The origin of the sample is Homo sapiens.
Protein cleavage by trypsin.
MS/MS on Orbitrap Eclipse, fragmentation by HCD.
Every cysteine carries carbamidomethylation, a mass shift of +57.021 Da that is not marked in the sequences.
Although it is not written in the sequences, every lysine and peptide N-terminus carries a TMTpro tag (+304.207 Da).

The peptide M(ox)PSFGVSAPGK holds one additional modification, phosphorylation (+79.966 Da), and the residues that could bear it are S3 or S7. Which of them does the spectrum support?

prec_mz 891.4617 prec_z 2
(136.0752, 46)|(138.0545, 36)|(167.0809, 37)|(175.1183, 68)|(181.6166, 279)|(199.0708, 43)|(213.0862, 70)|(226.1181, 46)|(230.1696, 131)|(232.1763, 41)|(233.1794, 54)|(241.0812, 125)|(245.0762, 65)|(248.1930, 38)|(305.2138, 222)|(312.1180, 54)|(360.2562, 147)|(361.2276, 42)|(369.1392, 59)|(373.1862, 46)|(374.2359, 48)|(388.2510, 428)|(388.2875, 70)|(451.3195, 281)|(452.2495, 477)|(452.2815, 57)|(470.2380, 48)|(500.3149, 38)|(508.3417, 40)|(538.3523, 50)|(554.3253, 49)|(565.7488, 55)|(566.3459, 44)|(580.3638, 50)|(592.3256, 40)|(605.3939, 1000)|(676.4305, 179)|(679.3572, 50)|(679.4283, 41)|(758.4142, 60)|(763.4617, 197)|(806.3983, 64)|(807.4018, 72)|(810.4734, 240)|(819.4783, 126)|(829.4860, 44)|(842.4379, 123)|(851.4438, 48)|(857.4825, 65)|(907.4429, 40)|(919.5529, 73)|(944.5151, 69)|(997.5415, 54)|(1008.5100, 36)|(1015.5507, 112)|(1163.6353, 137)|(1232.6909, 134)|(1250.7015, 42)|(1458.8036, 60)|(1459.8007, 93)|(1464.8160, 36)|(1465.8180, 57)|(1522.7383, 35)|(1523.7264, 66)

The peptide is M(ox)PS(ph)FGVSAPGK; the site is S3. A modification at S3 accounts for y5 at 763.4617 and y7 at 919.5529, whereas one at S7 does not.

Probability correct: 99%
Assigned peaks: int. APG at 226.1181 | cleaved tag at 305.2138 | y1 at 451.3195 | b1 at 452.2495 | y2 at 508.3417 | y3 at 605.3939 | y4 at 676.4305 | y5 at 763.4617 | y7 at 919.5529 | b7-H3PO4 at 1008.5100 | y10-H3PO4 at 1232.6909